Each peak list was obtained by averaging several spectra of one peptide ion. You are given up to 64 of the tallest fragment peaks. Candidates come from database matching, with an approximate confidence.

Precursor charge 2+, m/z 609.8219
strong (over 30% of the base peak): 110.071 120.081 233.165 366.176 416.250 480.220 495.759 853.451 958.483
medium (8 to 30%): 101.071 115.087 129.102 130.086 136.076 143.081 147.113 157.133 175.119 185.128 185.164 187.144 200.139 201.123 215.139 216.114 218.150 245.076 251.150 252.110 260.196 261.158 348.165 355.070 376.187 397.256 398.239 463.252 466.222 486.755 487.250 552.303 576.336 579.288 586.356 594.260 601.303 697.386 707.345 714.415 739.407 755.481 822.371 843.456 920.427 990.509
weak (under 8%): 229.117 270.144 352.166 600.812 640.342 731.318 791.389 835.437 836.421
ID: FLDEQGLPTAK
Estimated confidence: confident
PTMs: none
Chemical formula: C55H87N13O18
Calculated monoisotopic mass: 1217.6292 Da
From protein: Protein YciN (yciN, P0AB61)
Species: Escherichia coli
Residues whose order the peaks leave open: F1-L2, G6-L7, P8-T9
Explained peaks: 101.07 = imm. Q, 120.08 = imm. F, 129.10 = y1-H2O, 130.09 = y1-NH3, 147.11 = y1, 200.14 = y2-H2O, 201.12 = y2-NH3, 218.15 = y2, 233.17 = a2, 261.16 = b2, 270.14 = int(PTA), 376.19 = b3, 398.24 = y4-H2O, 416.25 = y4, 586.36 = y6, 600.81 = prec-H2O(2+), 601.30 = prec-NH3(2+), 697.39 = y7-NH3, 714.42 = y7, 843.46 = y8, 958.48 = y9

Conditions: Origin (species): Escherichia coli. Method used for fragmentation: HCD.